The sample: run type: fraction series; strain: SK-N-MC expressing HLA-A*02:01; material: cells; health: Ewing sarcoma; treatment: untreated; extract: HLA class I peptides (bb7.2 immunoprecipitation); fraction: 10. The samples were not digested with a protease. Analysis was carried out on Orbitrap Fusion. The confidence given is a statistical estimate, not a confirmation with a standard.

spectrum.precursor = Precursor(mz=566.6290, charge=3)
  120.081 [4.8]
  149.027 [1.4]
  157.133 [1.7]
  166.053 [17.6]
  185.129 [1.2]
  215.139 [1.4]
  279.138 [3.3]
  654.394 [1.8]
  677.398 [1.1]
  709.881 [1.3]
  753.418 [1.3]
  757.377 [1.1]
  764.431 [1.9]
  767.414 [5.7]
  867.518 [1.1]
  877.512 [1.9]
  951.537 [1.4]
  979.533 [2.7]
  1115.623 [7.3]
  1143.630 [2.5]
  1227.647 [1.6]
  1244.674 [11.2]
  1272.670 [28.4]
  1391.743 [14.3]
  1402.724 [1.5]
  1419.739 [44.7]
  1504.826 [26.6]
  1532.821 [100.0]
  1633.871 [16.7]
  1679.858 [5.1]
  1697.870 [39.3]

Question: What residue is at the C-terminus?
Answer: M = methionine.

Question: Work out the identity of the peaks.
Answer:
166.053,y1
279.138,y2
757.377,y12++
185.129,b2
654.394,b6
867.518,b8
1143.630,b10
1272.670,b11
1419.739,b12
1532.821,b13
215.139,y2-CH4SO
979.533,b9-NH3
1402.724,b12-NH3
157.133,a2
1244.674,a11
1391.743,a12
1504.826,a13
1697.870,prec
120.081,imm. F

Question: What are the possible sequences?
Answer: ALARLEGREFEFLM(+15.99) (secure, 99%)